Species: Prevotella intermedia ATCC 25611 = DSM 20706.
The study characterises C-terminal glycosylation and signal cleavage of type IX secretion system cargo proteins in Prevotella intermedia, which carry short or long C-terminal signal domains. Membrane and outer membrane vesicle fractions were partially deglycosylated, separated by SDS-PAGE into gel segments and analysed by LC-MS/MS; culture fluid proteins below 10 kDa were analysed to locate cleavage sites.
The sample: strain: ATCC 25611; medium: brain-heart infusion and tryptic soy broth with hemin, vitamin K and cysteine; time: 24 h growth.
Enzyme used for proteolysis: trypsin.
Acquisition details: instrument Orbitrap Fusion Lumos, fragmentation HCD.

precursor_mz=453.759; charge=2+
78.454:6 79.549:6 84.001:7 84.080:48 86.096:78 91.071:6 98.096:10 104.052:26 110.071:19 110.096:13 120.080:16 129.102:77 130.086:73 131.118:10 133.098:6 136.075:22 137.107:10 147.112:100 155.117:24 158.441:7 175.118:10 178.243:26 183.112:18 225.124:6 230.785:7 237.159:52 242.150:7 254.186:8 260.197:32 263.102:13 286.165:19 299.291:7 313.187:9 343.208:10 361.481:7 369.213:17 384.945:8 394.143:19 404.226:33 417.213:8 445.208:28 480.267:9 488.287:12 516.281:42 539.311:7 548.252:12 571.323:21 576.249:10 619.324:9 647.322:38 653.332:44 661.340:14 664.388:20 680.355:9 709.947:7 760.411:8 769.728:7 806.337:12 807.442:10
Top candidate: none found